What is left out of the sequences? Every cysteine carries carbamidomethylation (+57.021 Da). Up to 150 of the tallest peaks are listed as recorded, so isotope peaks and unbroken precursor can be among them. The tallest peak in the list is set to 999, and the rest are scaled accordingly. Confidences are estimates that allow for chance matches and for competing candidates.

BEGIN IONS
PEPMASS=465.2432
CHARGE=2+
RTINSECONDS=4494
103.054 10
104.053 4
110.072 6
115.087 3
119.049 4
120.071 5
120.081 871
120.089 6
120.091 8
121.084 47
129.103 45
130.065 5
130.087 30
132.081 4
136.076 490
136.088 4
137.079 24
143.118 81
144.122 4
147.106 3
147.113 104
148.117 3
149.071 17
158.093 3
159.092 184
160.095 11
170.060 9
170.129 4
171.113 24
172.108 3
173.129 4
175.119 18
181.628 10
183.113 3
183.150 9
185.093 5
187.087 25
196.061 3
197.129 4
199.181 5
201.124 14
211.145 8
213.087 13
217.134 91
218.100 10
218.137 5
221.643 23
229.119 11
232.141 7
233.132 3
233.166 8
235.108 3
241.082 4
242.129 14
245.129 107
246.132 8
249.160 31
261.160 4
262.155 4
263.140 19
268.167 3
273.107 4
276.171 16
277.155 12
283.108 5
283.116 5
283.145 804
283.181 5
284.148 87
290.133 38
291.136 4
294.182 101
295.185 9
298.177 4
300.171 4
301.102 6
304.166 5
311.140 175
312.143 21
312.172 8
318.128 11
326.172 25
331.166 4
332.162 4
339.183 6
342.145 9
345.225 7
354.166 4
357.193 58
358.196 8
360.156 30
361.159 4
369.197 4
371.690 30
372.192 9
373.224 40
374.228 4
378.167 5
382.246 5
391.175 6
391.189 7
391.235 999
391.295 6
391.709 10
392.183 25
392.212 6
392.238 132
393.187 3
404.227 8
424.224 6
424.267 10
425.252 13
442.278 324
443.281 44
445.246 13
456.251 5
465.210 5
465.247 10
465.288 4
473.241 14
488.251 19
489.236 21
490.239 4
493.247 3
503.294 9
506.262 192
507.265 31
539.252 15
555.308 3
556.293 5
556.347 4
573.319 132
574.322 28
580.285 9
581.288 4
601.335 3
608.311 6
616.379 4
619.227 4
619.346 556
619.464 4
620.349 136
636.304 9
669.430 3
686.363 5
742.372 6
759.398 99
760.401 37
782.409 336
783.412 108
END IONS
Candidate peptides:
* FYIDPFK 99%
Formula: C48H64N8O11
Calculated mass: 928.4695 Da
Protein match: H/ACA ribonucleoprotein complex subunit (LOC103159924, A0A8C2LHF9)
Residues: 145-151
Organism: Cricetulus griseus
Fragment matches:
  147.113 y1
  294.182 y2
  391.235 y3
  506.262 y4
  619.346 y5
  782.409 y6
  391.709 y6 2+
  311.140 b2
  424.224 b3
  539.252 b4
  636.304 b5
  129.103 y1-H2O
  130.087 y1-NH3
  276.171 y2-H2O
  277.155 y2-NH3
  373.224 y3-H2O
  488.251 y4-H2O
  489.236 y4-NH3
  601.335 y5-H2O
  283.145 a2
  608.311 a5
  185.093 internal DP-CO
  201.124 internal ID-CO
  213.087 internal DP
  217.134 internal PF-CO
  229.119 internal ID
  245.129 internal PF
  326.172 internal IDP
  360.156 internal DPF
  392.183 internal YID
  473.241 internal IDPF
  120.081 imm(F)
  136.076 imm(Y)
  121.084 imm(F) iso1
  137.079 imm(Y) iso1
  148.117 y1 iso1
  218.137 internal PF-CO iso1
  246.132 internal PF iso1
  284.148 a2 iso1
  295.185 y2 iso1
  312.143 b2 iso1
  361.159 internal DPF iso1
  374.228 y3-H2O iso1
  392.212 y6 2+ iso1
  393.187 internal YID iso1
  490.239 y4-NH3 iso1
  507.265 y4 iso1
  620.349 y5 iso1
  783.412 y6 iso1
Probably mixed in: GLWMPLGR (2+, m/z 465.26): b2 171.113, y1 175.119, y2 232.141, y3 345.225, b3 357.193, y4 442.278, y5 573.319, y6 759.398

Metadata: The sample was obtained from Cricetulus griseus. Sample details: strain: CHO-K1GS (non-antibody producing); material: cell pellet; medium: CD FortiCHO with 4 mM L-glutamine; treatment: cycloheximide before harvest; dose: 100 µg/ml for 5 min; time: 96 h (exponential phase). Enzyme used for proteolysis: trypsin. Acquisition details: instrument Orbitrap Eclipse, fragmentation HCD.